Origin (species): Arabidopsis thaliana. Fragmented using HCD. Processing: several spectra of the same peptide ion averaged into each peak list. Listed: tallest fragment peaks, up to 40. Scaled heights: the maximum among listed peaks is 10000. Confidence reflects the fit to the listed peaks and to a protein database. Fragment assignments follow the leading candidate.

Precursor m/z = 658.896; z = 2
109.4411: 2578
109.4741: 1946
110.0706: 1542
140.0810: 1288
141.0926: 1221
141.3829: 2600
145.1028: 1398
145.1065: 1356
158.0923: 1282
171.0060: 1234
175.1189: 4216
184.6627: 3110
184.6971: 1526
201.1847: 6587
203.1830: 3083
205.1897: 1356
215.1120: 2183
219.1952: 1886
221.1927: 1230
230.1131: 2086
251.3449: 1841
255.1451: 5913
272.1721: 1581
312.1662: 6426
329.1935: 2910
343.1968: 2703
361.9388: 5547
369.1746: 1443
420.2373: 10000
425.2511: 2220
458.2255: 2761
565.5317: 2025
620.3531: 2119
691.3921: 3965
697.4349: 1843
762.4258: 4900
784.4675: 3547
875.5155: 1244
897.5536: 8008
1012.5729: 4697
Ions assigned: y1+ +R = 175.1189; y2+ +P = 272.1721; y3+ +G = 329.1935; y7+ = 697.4349; y8+ +S = 784.4675; y9+ +L = 897.5536; b1+ +[+304.2054]-D = 420.2373; b3+ +LS = 620.3531; b4+ +A = 691.3921; b5+ +A = 762.4258; b6+ +L = 875.5155; y1-NH3+ = 158.0923; y2-NH3+ = 255.1451; y3-NH3+ = 312.1662; y4-NH3+ = 425.2511; internal SAA = 230.1131; internal LSAA = 343.1968
Potential peptides:
1. [+304.2054]-DLSAALLGPR [99%]
PTMs: an iTRAQ 8-plex tag on the N-terminus
Chemical formula: C51[13C]7H101N16[15N]O17
Calculated monoisotopic mass: 1315.7767 Da
Bonds covered: 9 of 9